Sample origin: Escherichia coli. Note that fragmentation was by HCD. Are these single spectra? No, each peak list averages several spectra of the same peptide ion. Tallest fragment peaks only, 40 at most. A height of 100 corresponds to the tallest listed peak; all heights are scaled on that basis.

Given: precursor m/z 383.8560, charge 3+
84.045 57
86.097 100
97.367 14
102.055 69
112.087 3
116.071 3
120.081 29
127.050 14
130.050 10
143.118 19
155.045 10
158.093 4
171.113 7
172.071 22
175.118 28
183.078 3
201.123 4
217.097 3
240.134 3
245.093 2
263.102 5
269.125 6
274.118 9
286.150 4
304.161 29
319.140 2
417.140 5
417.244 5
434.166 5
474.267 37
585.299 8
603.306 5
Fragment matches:
- y1, 175.12
- y2, 304.16
- y3, 417.24
- y4, 474.27
- y5, 603.31
- b2, 172.07
- b3, 319.14
- b4, 434.17
- y1-NH3, 158.09
- y2-H2O, 286.15
- y5-H2O, 585.30
- b2-NH3, 155.05
- b4-NH3, 417.14
- internal-GL-CO, 143.12
- internal-GL, 171.11
- internal-FD, 263.10
- imm(E-H2O), 84.05
- imm(L/I), 86.10
- imm(E), 102.06
- imm(R-NH3), 112.09
- imm(F), 120.08
Peptide candidates:
1. GNFDLEGLER 99%
Modified residues: none
Chemical formula: C49H76N14O18
Bonds covered: 8 of 9
From protein: Tryptophanase (tnaA, P0A853)
Residues: 169-178
Taxon: Escherichia coli
Order not shown by the fragments: G1-N2